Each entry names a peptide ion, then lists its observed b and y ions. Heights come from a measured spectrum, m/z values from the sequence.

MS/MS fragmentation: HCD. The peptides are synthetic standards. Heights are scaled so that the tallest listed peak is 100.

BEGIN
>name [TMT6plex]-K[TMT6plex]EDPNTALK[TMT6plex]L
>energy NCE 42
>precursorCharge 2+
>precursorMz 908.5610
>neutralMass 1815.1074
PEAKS
(489.360, 28) y2
(521.800, 4) b5^2
(572.324, 4) b6^2
(587.428, 23) b1
(602.444, 13) y3
(607.843, 5) b7^2
(664.385, 1) b8^2
(673.481, 8) y4
(716.471, 15) b2
(774.529, 5) y5
(831.498, 100) b3
(843.014, 4) b9^2
(888.572, 2) y6
(985.624, 32) y7
(1042.593, 5) b5
(1100.651, 2) y8
(1143.641, 4) b6
(1214.678, 5) b7
(1229.694, 1) y9
(1327.762, 3) b8
END

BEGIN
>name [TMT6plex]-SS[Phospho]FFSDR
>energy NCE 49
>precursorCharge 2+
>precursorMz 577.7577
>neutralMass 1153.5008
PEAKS
(175.119, 100) y1
(290.146, 6) y2
(317.202, 15) b1
(377.178, 7) y3
(484.201, 1) b2
(524.246, 4) y4
(671.315, 3) y5
END

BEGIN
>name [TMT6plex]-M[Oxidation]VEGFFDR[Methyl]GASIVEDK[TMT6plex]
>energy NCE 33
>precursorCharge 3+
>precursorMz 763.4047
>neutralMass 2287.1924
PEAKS
(376.276, 100) y1
(377.206, 18) b1
(476.274, 7) b2
(491.303, 23) y2
(605.317, 9) b3
(609.356, 92) y9^2
(620.345, 28) y3
(621.313, 10) b8^2
(649.824, 4) b9^2
(662.338, 4) b4
(719.414, 39) y4
(728.858, 4) b11^2
(785.400, 5) b12^2
(809.406, 5) b5
(813.938, 4) y12^2
(832.498, 10) y5
(842.449, 33) y13^2
(899.456, 12) b14^2
(906.970, 11) y14^2
(919.530, 11) y6
(956.504, 28) y15^2
(956.969, 52) b15^2
(990.567, 5) y7
(1047.588, 16) y8
(1071.502, 14) b7
END

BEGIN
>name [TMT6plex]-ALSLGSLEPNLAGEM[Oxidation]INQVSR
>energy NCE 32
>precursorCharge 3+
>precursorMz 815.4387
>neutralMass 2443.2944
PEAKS
(175.119, 6) y1
(262.151, 12) y2
(414.291, 6) b2
(489.278, 6) y4
(501.323, 6) b3
(603.321, 19) y5
(614.407, 12) b4
(671.429, 12) b5
(716.405, 12) y6
(722.864, 19) y13^2
(758.461, 38) b6
(863.440, 6) y7
(871.545, 25) b7
(1000.588, 100) b8
(1049.504, 44) y9
(1120.542, 31) y10
(1211.683, 6) b10
(1233.626, 6) y11
(1444.721, 19) y13
END

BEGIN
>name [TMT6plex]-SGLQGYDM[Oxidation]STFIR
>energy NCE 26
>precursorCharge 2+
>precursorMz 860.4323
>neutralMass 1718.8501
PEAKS
(175.119, 44) y1
(288.203, 5) y2
(317.202, 22) b1
(374.224, 11) b2
(435.271, 6) y3
(487.308, 34) b3
(536.319, 7) y4
(615.366, 40) b4
(623.351, 8) y5
(672.388, 12) b5
(770.387, 59) y6
(835.451, 15) b6
(885.413, 6) y7
(950.478, 100) b7
(1048.477, 3) y8
(1097.513, 5) b8
(1105.498, 18) y9
(1184.546, 5) b9
(1233.557, 10) y10
(1285.593, 6) b10
(1346.641, 3) y11
(1403.662, 8) y12
(1432.662, 9) b11
(1545.746, 10) b12
END

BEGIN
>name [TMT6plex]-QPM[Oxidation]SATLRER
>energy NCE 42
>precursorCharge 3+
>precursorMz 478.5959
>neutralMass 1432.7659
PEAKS
(175.119, 35) y1
(287.177, 7) y4^2
(304.162, 10) y2
(337.701, 2) y5^2
(358.229, 100) b1
(373.219, 18) y6^2
(416.735, 8) y7^2
(455.282, 3) b2
(460.263, 2) y3
(538.779, 1) y9^2
(573.347, 2) y4
(602.317, 2) b3
(674.394, 3) y5
(689.349, 1) b4
(745.432, 1) y6
(832.464, 3) y7
END

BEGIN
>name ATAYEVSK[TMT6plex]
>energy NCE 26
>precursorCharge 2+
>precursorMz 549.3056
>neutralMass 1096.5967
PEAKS
(173.092, 6) b2
(244.129, 5) b3
(376.276, 29) y1
(407.193, 9) b4
(427.745, 12) y5^2
(463.308, 100) y2
(536.235, 12) b5
(562.376, 75) y3
(635.304, 7) b6
(691.419, 56) y4
(854.482, 16) y5
END

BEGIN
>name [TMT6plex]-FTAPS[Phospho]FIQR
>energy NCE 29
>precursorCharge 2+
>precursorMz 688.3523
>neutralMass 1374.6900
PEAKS
(175.119, 89) y1
(303.178, 30) y2
(377.239, 62) b1
(416.262, 18) y3
(478.286, 43) b2
(549.323, 100) b3
(563.330, 60) y4
(646.376, 8) b4
(1073.527, 7) b7
END

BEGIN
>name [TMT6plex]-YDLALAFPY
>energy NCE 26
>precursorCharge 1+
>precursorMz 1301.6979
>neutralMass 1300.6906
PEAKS
(279.134, 1) y2
(393.234, 1) b1
(508.260, 7) b2
(621.345, 7) b3
(692.382, 19) b4
(805.466, 32) b5
(876.503, 76) b6
(1023.571, 100) b7
(1120.624, 2) b8
END

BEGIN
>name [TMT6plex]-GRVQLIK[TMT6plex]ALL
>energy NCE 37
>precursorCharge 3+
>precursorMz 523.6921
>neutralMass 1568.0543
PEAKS
(132.102, 33) y1
(222.150, 81) b2^2
(245.186, 48) y2
(271.684, 24) b3^2
(287.192, 5) b1
(316.223, 5) y3
(335.714, 57) b4^2
(392.256, 43) b5^2
(443.293, 10) b2
(448.798, 43) b6^2
(627.427, 62) b7^2
(641.942, 67) y9^2
(662.945, 29) b8^2
(673.481, 100) y4
(719.487, 5) b9^2
(783.504, 14) b5
(786.565, 48) y5
(896.588, 29) b6
(899.649, 19) y6
(1027.708, 10) y7
(1126.776, 10) y8
END

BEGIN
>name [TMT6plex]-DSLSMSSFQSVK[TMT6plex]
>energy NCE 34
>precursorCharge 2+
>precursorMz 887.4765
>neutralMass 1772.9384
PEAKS
(345.197, 41) b1
(376.276, 100) y1
(432.229, 27) b2
(475.344, 17) y2
(545.313, 24) b3
(562.376, 31) y3
(632.345, 37) b4
(690.435, 18) y4
(763.386, 20) b5
(837.503, 13) y5
(850.418, 18) b6
(924.535, 15) y6
(937.450, 14) b7
(1011.567, 17) y7
(1084.518, 8) b8
(1142.608, 8) y8
(1212.577, 11) b9
(1229.640, 13) y9
(1299.609, 5) b10
(1429.756, 6) y11
END

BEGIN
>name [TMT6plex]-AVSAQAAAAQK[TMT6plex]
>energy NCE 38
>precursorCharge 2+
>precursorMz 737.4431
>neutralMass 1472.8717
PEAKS
(301.207, 100) b1
(376.276, 57) y1
(400.276, 85) b2
(487.308, 74) b3
(504.334, 48) y2
(558.345, 40) b4
(575.371, 66) y3
(646.409, 55) y4
(686.403, 65) b5
(717.446, 55) y5
(757.441, 50) b6
(788.483, 48) y6
(828.478, 58) b7
(899.515, 52) b8
(916.541, 28) y7
(970.552, 35) b9
(987.578, 27) y8
(1074.610, 53) y9
(1098.610, 13) b10
(1173.679, 21) y10
END

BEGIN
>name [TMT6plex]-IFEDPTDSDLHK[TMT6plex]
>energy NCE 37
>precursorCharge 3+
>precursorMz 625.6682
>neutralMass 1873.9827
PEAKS
(257.171, 82) y2^2
(313.713, 18) y3^2
(343.254, 22) b1
(371.226, 5) y4^2
(376.276, 83) y1
(414.742, 12) y5^2
(472.256, 4) y6^2
(490.323, 14) b2
(513.335, 67) y2
(522.780, 3) y7^2
(571.306, 16) y8^2
(619.365, 20) b3
(628.820, 1) y9^2
(734.392, 100) b4
(741.446, 6) y4
(766.875, 1) y11^2
(828.478, 7) y5
(831.445, 2) b5
(932.493, 4) b6
(943.505, 5) y6
(1044.552, 2) y7
(1047.520, 8) b7
(1141.605, 3) y8
(1249.579, 15) b9
(1362.663, 3) b10
END

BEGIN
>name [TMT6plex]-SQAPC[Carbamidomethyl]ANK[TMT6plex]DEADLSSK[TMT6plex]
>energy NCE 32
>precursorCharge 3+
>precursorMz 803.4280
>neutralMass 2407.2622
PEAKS
(317.202, 20) b1
(376.276, 14) y1
(445.261, 34) b2
(463.308, 13) y2
(516.298, 59) b3
(550.340, 24) y3
(613.351, 2) b4
(658.363, 16) b8^2
(663.424, 72) y4
(715.877, 72) b9^2
(725.911, 8) y9^2
(778.451, 15) y5
(780.398, 36) b10^2
(782.933, 10) y10^2
(815.917, 15) b11^2
(818.451, 7) y11^2
(844.418, 5) b6
(849.488, 22) y6
(873.430, 100) b12^2
(898.467, 4) y12^2
(929.972, 13) b13^2
(946.993, 79) y13^2
(958.461, 5) b7
(973.488, 8) b14^2
(978.531, 30) y7
(982.512, 24) y14^2
(1017.004, 6) b15^2
(1046.541, 11) y15^2
(1093.557, 10) y8
(1430.746, 2) b9
(1745.853, 1) b12
END